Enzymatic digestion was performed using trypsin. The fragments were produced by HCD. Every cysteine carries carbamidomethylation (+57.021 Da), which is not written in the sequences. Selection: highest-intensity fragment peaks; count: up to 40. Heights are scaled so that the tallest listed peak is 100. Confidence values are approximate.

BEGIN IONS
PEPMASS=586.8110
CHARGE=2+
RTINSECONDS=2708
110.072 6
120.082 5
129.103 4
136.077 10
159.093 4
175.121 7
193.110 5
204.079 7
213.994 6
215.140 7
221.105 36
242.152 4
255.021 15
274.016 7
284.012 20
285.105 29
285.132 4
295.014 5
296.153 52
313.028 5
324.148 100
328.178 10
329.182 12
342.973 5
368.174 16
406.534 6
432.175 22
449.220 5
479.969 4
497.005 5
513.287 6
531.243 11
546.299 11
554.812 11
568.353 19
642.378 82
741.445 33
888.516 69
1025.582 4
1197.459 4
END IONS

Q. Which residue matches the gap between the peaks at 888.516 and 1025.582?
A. The gap comes to 137.066. The residue that fits is histidine (H), residue mass 137.059.

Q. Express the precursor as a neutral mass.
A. The m/z less the proton mass (1.00728), all multiplied by 2, is 1171.607 Da.

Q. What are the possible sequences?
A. M[Oxidation]HFVPWLAR
Est. probability: 99%
Lower-ranked matches: none

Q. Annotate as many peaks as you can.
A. 175.121 [y1], 642.378 [y5], 741.445 [y6], 888.516 [y7], 1025.582 [y8], 513.287 [y8 2+], 285.105 [b2], 432.175 [b3], 531.243 [b4], 221.105 [b2-CH4SO], 368.174 [b3-CH4SO], 554.812 [prec-CH4SO 2+], 110.072 [imm. H], 120.082 [imm. F], 159.093 [imm. W]